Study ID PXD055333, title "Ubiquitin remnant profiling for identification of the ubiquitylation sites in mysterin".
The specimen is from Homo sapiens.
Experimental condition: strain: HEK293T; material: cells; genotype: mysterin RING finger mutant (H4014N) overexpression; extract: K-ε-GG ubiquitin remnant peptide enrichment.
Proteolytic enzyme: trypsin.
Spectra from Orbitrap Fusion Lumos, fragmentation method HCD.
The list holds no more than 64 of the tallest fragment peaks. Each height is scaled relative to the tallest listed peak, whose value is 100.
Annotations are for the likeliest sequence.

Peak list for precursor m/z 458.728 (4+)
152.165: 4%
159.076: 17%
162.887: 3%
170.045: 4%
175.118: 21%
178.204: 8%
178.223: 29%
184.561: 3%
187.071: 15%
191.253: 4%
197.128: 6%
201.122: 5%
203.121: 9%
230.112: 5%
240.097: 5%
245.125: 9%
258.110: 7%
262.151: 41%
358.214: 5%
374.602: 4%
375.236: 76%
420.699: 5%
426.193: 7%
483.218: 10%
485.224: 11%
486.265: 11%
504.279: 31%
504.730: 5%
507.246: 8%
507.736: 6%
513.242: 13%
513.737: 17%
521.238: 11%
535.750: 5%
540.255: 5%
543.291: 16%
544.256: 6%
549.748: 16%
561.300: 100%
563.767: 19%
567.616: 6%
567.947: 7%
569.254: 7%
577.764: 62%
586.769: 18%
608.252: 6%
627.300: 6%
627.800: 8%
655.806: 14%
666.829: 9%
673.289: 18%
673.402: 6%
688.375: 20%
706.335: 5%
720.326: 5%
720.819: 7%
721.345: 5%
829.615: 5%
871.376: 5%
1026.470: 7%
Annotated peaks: 175.118 -> y1 +R; 262.151 -> y2 +S; 375.236 -> y3 +L; 504.279 -> y4 +E; 561.300 -> y5 +G; 666.829 -> y13(2+); 258.110 -> b2 +QE; 586.769 -> b10(2+); 245.125 -> y2-NH3; 486.265 -> y4-H2O; 543.291 -> y5-H2O; 240.097 -> b2-H2O; 483.218 -> b3-NH3; 420.699 -> b7-NH3(2+); 1026.470 -> b9-NH3; 513.242 -> b9-H2O(2+); 513.737 -> b9-NH3(2+); 577.764 -> b10-H2O(2+); 627.300 -> b11-H2O(2+); 655.806 -> b12-H2O(2+); 720.326 -> b13-H2O(2+); 720.819 -> b13-NH3(2+); 230.112 -> a2; 159.076 -> internal-GE-CO; 187.071 -> internal-GE; 201.122 -> internal-LS; 627.800 -> b11-H2O(2+)+i
Suggested sequence: QEK(gg)GGSRGEEVGELSR
Reliability: 0.99
Not ruled out: none close
Modifications: a diglycine remnant of ubiquitin on K3
Theoretical neutral mass: 1830.8820 Da
Matched intensity: 67%
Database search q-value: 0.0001
Source protein: 2',3'-cyclic-nucleotide 3'-phosphodiesterase (CNP, P09543)
Protein positions: 354-369
Order taken from the database: Q1-E2, G4-E10